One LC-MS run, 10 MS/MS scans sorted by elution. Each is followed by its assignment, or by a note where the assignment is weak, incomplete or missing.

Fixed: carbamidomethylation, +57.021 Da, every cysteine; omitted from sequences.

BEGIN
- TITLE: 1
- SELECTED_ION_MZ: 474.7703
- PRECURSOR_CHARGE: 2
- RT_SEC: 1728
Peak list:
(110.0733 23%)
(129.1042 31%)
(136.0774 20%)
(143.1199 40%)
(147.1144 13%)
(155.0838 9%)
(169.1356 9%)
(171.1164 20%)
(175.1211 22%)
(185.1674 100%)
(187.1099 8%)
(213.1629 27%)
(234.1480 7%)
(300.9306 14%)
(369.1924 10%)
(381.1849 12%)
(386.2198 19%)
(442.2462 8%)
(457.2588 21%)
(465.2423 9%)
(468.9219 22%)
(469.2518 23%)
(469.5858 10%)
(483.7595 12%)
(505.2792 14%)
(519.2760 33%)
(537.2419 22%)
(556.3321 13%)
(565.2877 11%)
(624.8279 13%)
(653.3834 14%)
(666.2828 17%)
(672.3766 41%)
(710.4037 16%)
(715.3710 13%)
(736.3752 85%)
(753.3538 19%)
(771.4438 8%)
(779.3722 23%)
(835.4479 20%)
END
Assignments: 185.1674 [a2] | 736.3752 [y7] | 672.3766 [y7-CH4SO] | 129.1042 [y1-H2O] | 213.1629 [b2] | 835.4479 [y8] | 147.1144 [y1] | 381.1849 [y3] | 771.4438 [y8-CH4SO] | 234.1480 [y2]
Possible peptides:
1) IVGGQIM[Oxidation]SK [high, 85%]
2) IVGGQLM[Oxidation]SK [very low, 15%]
Mass alone cannot separate the I and L versions.
PTMs: oxidation on M7; Error: +15.8 ppm; Intensity explained: 41%; Backbone bonds with an ion: 5 of 8; Order not shown by the fragments: G3-I6

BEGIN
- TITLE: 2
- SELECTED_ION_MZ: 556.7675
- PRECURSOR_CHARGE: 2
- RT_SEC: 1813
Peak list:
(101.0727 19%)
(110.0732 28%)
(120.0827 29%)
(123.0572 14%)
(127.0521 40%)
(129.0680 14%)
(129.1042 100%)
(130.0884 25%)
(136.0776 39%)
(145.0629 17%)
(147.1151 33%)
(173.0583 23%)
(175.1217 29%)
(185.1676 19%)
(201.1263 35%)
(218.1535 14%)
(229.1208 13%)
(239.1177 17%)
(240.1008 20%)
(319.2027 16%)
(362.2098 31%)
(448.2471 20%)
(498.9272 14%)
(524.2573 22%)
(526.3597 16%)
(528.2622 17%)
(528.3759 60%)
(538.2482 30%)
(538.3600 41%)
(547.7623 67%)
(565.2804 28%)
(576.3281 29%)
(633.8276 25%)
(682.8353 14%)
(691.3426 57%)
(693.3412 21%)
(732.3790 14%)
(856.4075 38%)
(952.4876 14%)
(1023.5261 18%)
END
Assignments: 547.7623 [p-H2O^2] | 136.0776 [Imm-Y] | 856.4075 [y6] | 120.0827 [Imm-F] | 175.1217 [y1] | 565.2804 [y4] | 693.3412 [y5] | 240.1008 [b2-NH3] | 101.0727 [a1] | 239.1177 [b2-H2O]
Possible peptides:
1) QQYQNFER [very high, 99%]
PTMs: none; Error: +14.2 ppm; Intensity explained: 27%; Backbone bonds with an ion: 4 of 7; Source protein: Single-stranded DNA-binding protein (ssb, A0A2R8A455); Order not shown by the fragments: N5-E7

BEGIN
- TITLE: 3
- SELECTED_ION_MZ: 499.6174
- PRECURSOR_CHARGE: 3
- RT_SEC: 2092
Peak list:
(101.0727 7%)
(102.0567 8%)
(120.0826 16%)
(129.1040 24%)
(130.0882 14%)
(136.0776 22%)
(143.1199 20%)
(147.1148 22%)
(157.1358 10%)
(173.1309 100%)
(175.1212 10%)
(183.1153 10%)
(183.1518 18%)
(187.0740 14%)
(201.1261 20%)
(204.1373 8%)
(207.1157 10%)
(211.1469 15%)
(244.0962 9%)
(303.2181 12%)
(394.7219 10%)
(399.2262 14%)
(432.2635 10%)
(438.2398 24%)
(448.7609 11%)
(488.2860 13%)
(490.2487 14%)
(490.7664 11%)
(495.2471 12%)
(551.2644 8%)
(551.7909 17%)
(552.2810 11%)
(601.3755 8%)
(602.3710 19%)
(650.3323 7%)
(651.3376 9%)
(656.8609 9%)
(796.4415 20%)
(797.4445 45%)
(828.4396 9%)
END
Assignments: 438.2398 [y13^3] | 551.7909 [y11^2] | 495.2471 [y10^2] | 303.2181 [y2] | 175.1212 [y1] | 157.1358 [a2] | 656.8609 [y13^2] | 102.0567 [Imm-E] | 101.0727 [Imm-Q]
Possible peptides:
1) LAPLLNGGGQESGKR [high, 90%]
PTMs: none; Error: +13.1 ppm; Intensity explained: 17%; Backbone bonds with an ion: 5 of 14; Order not shown by the fragments: L1-A2, P3-L4, N6-G13

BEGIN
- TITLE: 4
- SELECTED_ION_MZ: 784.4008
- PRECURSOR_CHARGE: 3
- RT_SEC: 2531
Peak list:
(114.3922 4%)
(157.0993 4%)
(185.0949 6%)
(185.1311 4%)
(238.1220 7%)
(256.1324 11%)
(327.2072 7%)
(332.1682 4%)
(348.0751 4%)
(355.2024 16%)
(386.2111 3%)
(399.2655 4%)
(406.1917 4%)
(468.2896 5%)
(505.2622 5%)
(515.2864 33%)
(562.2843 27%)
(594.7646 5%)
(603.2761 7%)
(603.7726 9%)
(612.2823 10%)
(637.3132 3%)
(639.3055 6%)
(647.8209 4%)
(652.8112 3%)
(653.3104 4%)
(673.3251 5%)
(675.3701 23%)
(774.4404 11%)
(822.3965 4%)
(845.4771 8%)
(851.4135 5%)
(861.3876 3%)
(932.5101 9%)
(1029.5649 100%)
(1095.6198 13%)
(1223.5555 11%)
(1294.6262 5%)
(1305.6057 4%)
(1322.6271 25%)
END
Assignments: 1029.5649 [y10] | 515.2864 [y10^2] | 562.2843 [y5] | 1322.6271 [b15] | 675.3701 [y6] | 355.2024 [internal VPSA] | 774.4404 [y7] | 1223.5555 [b14] | 256.1324 [internal PSA] | 612.2823 [b14^2] | 932.5101 [y9] | 603.7726 [b14-NH3^2] | 845.4771 [y8] | 603.2761 [b14-H2O^2] | 238.1220 [internal PSA-H2O] | 185.0949 [internal PS] | 851.4135 [b10] | 468.2896 [internal PSAVI] | 1294.6262 [a15] | 505.2622 [y4] | 406.1917 [y3] | 157.0993 [internal GV] | 1305.6057 [b15-NH3] | 653.3104 [b15-NH3^2] | 652.8112 [b15-H2O^2]
Possible peptides:
1) GGTDAGAAHISNNGVPSAVIGVCAR [high, 90%]
PTMs: only the fixed ones; Error: +15.2 ppm; Intensity explained: 82%; Backbone bonds with an ion: 10 of 24; Order not shown by the fragments: G1-I10, S11-G14, C23-R25

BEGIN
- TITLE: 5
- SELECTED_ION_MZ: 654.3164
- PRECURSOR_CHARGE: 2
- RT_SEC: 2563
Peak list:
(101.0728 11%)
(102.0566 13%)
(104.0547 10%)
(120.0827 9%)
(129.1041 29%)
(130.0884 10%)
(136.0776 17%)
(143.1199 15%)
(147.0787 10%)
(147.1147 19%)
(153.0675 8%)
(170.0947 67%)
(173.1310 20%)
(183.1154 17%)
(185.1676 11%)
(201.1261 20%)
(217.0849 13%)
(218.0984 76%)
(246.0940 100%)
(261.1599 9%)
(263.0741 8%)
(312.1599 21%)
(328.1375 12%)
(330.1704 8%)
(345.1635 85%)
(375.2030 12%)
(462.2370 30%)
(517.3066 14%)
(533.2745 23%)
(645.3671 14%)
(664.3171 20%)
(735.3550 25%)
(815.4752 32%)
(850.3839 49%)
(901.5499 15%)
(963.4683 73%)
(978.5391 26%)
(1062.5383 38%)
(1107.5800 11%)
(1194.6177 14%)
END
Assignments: 246.0940 [b2] | 345.1635 [b3] | 218.0984 [a2] | 963.4683 [y9] | 850.3839 [y8] | 1062.5383 [y10] | 462.2370 [y4] | 129.1041 [y1-H2O] | 735.3550 [y7] | 533.2745 [y5] | 664.3171 [y6] | 147.1147 [y1] | 375.2030 [y3] | 328.1375 [b3-NH3] | 104.0547 [Imm-M] | 130.0884 [y1-NH3] | 261.1599 [y2]
Possible peptides:
1) NMVLDAMASNNK [very high, 99%]
PTMs: none; Error: +13.2 ppm; Intensity explained: 61%; Backbone bonds with an ion: 10 of 11; Source protein: Peptidoglycan glycosyltransferase (CKN69_10375, A0A7Z8CZ41); Order not shown by the fragments: N1-M2
Likely interfering peptide: LSEYGLQLQEK (2+, m/z 654.35): 201.1261 [b2] | 330.1704 [b3] | 517.3066 [y4] | 645.3671 [y5] | 815.4752 [y7] | 978.5391 [y8] | 1107.5800 [y9] | 1194.6177 [y10]

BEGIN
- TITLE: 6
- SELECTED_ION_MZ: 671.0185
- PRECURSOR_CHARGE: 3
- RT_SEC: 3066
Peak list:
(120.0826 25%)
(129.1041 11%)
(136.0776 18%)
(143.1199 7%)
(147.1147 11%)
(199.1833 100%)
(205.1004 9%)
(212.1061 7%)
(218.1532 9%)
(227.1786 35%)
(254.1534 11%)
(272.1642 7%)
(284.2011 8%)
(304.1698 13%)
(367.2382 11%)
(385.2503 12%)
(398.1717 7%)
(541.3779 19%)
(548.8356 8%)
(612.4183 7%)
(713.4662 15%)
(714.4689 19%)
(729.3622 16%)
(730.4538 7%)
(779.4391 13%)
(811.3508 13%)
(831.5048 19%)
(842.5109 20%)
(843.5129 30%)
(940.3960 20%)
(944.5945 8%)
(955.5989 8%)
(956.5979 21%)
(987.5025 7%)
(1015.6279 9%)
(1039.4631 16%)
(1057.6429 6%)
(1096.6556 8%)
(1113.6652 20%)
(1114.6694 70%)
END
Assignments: 120.0826 [Imm-F] | 136.0776 [Imm-Y] | 729.3622 [b7] | 779.4391 [y6] | 147.1147 [y1]
Possible peptides:
1) RAVTDADFNEIYQVELK [low, 60%]

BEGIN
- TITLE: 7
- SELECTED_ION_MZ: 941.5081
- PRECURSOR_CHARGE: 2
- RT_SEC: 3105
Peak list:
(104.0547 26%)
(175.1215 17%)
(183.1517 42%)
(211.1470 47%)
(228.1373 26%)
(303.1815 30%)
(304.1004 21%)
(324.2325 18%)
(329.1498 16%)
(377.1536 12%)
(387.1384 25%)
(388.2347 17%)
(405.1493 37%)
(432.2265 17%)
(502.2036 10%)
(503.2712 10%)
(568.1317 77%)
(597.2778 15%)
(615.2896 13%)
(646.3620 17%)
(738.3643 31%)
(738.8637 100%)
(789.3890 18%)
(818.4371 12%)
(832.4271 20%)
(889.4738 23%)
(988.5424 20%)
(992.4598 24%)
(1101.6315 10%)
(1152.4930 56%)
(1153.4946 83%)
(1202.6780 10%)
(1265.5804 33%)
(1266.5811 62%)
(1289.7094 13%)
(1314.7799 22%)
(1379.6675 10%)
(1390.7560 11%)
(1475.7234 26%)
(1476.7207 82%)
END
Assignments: 228.1373 [b2] | 889.4738 [y8] | 988.5424 [y9] | 1289.7094 [y12] | 818.4371 [y7] | 1390.7560 [y13] | 1101.6315 [y10] | 1202.6780 [y11]
Possible peptides:
1) LNYTTSTLVASENLDLK [high, 90%]
PTMs: none; Error: +15.1 ppm; Intensity explained: 11%; Backbone bonds with an ion: 8 of 16; Order not shown by the fragments: L1-N2, Y3-T4, S11-K17

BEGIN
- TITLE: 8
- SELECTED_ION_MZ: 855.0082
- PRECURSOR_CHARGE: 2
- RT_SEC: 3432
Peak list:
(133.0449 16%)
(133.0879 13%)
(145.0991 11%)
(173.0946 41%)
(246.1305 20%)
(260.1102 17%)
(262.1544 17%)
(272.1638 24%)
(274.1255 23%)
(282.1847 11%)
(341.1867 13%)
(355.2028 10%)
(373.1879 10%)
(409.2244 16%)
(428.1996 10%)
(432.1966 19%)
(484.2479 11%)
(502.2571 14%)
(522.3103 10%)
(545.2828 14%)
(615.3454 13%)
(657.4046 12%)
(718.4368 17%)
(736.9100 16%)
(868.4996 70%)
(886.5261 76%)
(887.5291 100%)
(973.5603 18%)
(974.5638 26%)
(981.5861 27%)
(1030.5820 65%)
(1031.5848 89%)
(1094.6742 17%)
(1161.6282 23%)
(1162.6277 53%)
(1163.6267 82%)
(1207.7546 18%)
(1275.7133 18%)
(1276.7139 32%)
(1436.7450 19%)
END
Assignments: 868.4996 [y8] | 981.5861 [y9] | 1207.7546 [y11] | 1094.6742 [y10] | 502.2571 [b5] | 615.3454 [b6] | 657.4046 [y6] | 484.2479 [b5-H2O]
Possible peptides:
1) LSDSVLLLPNPQTIAK [high, 90%]
PTMs: none; Error: +14.5 ppm; Intensity explained: 16%; Backbone bonds with an ion: 5 of 15; Order not shown by the fragments: L1-V5, P9-N10, P11-K16

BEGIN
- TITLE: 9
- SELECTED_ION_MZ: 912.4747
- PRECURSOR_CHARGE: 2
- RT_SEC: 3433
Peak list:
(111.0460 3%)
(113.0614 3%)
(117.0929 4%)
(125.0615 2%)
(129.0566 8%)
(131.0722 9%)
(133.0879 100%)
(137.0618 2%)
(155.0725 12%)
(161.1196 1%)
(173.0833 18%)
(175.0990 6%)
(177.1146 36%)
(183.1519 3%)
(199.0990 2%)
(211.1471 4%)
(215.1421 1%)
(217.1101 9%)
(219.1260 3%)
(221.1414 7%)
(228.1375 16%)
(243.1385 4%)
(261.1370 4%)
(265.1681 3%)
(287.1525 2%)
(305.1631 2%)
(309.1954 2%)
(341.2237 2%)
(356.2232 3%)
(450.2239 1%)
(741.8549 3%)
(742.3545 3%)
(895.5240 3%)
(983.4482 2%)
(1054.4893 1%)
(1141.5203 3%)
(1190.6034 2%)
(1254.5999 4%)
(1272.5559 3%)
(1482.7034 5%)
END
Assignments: 1254.5999 [y10] | 243.1385 [b2] | 356.2232 [b3] | 215.1421 [a2]
Possible peptides:
1) IELLTPYQINMDM[Oxidation]VK [very low, 30%]
2) IELLTPYQINM[Oxidation]DMVK [very low, 30%]
These differ only in where the modification sits.

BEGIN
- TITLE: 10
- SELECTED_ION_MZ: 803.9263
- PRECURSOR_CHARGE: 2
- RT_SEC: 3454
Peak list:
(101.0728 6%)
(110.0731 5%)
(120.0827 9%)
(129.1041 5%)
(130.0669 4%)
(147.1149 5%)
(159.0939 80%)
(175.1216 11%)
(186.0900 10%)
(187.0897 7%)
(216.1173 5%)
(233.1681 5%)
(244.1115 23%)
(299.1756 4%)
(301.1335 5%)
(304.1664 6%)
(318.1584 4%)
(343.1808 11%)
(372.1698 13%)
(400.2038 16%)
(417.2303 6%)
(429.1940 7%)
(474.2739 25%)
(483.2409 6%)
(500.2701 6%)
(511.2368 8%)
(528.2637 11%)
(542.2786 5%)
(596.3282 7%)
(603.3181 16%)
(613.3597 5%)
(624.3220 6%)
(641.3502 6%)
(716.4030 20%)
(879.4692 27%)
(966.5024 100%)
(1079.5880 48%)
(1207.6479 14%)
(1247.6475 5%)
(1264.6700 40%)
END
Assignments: 966.5024 [y8] | 159.0939 [Imm-W] | 1079.5880 [y9] | 1264.6700 [y11] | 879.4692 [y7] | 474.2739 [y4] | 244.1115 [internal GW] | 716.4030 [y6] | 400.2038 [b4] | 603.3181 [y5] | 1207.6479 [y10] | 372.1698 [internal WGQ] | 175.1216 [y1] | 528.2637 [b5] | 343.1808 [b3] | 186.0900 [internal GQ] | 511.2368 [b5-NH3] | 429.1940 [internal GWGQ] | 304.1664 [y2] | 101.0728 [Imm-Q] | 624.3220 [b6-NH3] | 641.3502 [b6] | 500.2701 [a5] | 129.1041 [a2] | 1247.6475 [y11-NH3] | 216.1173 [internal GW-CO] | 301.1335 [internal GWG] | 299.1756 [internal GQI]
Possible peptides:
1) VGWGQISYLEGLER [very high, 99%]
PTMs: none; Error: +14.3 ppm; Intensity explained: 89%; Backbone bonds with an ion: 10 of 13; Order not shown by the fragments: V1-W3, G11-L12

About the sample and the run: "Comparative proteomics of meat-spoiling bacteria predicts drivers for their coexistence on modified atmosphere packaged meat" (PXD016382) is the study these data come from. Sample conditions: material: bacterial cells; medium: meat simulation medium; time: exponential growth phase. The sample was digested using trypsin. These are HCD spectra acquired on Q Exactive HF-X.